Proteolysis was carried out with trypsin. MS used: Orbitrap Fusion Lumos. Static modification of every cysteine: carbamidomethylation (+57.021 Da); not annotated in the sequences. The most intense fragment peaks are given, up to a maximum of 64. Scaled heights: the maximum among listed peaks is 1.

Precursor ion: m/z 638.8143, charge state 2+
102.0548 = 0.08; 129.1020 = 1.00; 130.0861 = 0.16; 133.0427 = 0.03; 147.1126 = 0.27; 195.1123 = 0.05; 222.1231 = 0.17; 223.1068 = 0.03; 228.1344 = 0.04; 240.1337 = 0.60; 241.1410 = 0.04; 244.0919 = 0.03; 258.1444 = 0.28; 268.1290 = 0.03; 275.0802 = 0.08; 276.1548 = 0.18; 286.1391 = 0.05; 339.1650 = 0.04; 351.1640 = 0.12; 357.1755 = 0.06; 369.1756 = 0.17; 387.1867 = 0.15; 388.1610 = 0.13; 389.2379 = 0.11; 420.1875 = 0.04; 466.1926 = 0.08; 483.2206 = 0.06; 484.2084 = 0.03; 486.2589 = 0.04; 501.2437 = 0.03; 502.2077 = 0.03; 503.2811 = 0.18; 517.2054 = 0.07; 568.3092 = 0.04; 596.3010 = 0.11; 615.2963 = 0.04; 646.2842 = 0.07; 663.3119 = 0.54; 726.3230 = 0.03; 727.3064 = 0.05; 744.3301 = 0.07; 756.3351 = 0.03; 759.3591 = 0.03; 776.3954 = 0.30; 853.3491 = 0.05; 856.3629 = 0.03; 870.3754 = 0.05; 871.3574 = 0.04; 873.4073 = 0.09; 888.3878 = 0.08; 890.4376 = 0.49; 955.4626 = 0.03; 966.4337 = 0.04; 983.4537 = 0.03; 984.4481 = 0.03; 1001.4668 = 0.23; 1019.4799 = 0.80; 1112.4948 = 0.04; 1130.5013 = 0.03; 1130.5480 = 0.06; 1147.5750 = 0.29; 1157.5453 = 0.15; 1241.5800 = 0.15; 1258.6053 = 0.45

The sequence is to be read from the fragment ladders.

Precursor m/z 638.8143, charge 2+, neutral mass 1275.614 Da.

y series (read from the C-terminus; start 19.018, water plus a proton):
y1 147.1126: +128.0948 = K
y2 276.1548: +129.0422 = E
y3 389.2379: +113.0831 = L/I
y4 503.2811: +114.0432 = N
y5 663.3119: +160.0308 = C(+57.02)
y6 776.3954: +113.0835 = L/I
y7 890.4376: +114.0422 = N
y8 1019.4799: +129.0423 = E
y9 1147.5750: +128.0951 = K
From the last y ion to the whole peptide (MH+): 129.05 = E

The b series is read from the N-terminus and starts from a proton (1.007):
b2 258.1444: +257.1371 = possibly E + K, or R + T
b3 387.1867: +129.0423 = E
b ion 888.3878: +501.2011 = an unread stretch
b ion 1001.4668: +113.0790 = L/I
Step from the final b ion to the whole peptide (MH+ - H2O): 257.14 = possibly E + K, or R + T

The spectrum is assigned to EKENLCNLEK, calculated mass 1275.613 Da. The steps do not tell L from I, so the letters chosen there are not shown by the ladders.

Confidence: 0.99
Annotation: a1 at 102.0548, y1-H2O at 129.1020, y1-NH3 at 130.0861, imm(C(cam)) at 133.0427, y1 at 147.1126, NL internal at 228.1344, b2-H2O at 240.1337, EN internal at 244.0919, b2 at 258.1444, CN internal at 275.0802, y2 at 276.1548, ENL-H2O internal at 339.1650, ENL internal at 357.1755, b3-H2O at 369.1756, b3 at 387.1867, NLC internal at 388.1610, y3 at 389.2379, b4-H2O at 483.2206, y4-NH3 at 486.2589, b8^2 at 501.2437, NLCN internal at 502.2077, y4 at 503.2811, ENLC internal at 517.2054, b5-H2O at 596.3010, y5-NH3 at 646.2842, y5 at 663.3119, b6-H2O at 756.3351, y6 at 776.3954, b7-H2O at 870.3754, b7-NH3 at 871.3574, y7-NH3 at 873.4073, b7 at 888.3878, y7 at 890.4376, b8-H2O at 983.4537, b8-NH3 at 984.4481, b8 at 1001.4668, y8 at 1019.4799, b9-H2O at 1112.4948, y9-NH3 at 1130.5480, y9 at 1147.5750